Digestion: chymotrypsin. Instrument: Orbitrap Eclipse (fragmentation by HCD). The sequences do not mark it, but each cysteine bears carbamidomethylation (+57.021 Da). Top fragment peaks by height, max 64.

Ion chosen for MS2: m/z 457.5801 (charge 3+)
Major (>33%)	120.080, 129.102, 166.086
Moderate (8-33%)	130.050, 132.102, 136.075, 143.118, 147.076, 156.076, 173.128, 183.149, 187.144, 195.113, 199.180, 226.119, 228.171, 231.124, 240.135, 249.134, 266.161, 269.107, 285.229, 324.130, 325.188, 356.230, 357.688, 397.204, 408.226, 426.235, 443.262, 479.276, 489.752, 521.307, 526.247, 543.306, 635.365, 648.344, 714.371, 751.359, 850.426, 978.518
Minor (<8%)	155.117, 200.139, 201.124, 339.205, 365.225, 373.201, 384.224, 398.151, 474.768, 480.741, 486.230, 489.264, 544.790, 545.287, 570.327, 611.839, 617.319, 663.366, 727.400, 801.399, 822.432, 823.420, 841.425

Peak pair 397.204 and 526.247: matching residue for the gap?
gap=129.043; residue=glutamate (E); residue mass=129.043

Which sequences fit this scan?
- KHMEPQVKQVF (prob. 0.99)

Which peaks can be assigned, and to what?
166.086 [y1], 521.307 [y4], 266.161 [b2], 397.204 [b3], 526.247 [b4], 751.359 [b6], 850.426 [b7], 978.518 [b8], 249.134 [b2-17], 544.790 [b9-18^2], 545.287 [b9-17^2], 822.432 [a7], 325.188 [internal-PQV], 356.230 [internal-QVK], 398.151 [internal-HME], 120.080 [immonium F]

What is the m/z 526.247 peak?
The peak at m/z 526.247 is the ion b4, which here means the first 4 residues (KHME), charge 1+.

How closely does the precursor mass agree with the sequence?
The theoretical value, m/z 457.5798, yields a relative error of +0.6 ppm.